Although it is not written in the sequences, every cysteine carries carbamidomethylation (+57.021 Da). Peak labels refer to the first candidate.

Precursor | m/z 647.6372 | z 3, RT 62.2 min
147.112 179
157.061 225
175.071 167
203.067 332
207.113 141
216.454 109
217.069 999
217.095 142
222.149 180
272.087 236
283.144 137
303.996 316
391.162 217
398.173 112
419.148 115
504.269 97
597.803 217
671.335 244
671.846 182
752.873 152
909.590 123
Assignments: 147.112 y1 +K, 597.803 y10++, 671.335 y11++ +F, 752.873 y12++ +Y, 203.067 b2 +SD, 504.269 y4-CH4SO, 272.087 b3-H2O, 419.148 b4-H2O, 175.071 a2
Sequence: SDSFYFANNTLIM(+15.99)HHK, 0.90
Modified residues: oxidation on M13; Molecular formula: C87H125N23O26S; Monoisotopic mass: 1939.8887 Da; Matched intensity: 38%; Bond coverage: 5 of 15; Protein match: Protein unc-119 homolog B-B isoform X8 (unc119c, A0A8M3AR02); Order not shown by the fragments: S1-D2, S3-F4, A7-H15

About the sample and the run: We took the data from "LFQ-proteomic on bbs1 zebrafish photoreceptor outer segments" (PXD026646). Derived from Danio rerio. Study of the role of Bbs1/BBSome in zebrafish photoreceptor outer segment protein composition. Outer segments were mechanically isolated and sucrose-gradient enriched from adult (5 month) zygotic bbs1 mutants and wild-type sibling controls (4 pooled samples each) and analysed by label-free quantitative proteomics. Sample conditions: material: photoreceptor outer segments (retina); genotype: wild type sibling; time: adult, 5 months; extract: sucrose gradient enriched outer segments. Digestion of the proteins employed trypsin. Instrument: Q Exactive HF, HCD.